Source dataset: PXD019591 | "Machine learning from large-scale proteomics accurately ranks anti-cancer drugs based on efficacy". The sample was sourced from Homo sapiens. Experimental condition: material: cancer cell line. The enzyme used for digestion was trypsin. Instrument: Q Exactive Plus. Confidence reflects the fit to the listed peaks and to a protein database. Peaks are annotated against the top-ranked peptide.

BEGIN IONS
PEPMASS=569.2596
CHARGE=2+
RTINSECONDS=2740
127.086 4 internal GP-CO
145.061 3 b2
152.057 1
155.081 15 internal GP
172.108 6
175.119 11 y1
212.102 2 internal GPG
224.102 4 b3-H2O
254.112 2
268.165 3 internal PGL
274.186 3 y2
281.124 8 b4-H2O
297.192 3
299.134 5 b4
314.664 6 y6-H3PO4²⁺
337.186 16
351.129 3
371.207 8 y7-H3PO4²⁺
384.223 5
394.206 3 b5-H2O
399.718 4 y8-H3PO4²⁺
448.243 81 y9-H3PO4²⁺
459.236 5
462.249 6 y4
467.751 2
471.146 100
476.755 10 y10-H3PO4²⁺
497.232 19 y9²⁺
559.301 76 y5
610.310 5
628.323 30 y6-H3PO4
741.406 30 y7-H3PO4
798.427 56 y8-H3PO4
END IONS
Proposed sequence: SGPGLS[Phospho]PGMVR
Posterior probability: 99%
Formula: C44H77N14O17PS
Monoisotopic mass: 1136.5049 Da
Precursor mass error: -0.3 ppm
Bonds covered: 6 of 10
From protein: Filamin-A (FLNA, P21333)
Residues: 1454-1464
Protein's organism: Homo sapiens
Order not fixed by the main ion series: S1-G2, P3-G4, L5-S6, G8-M9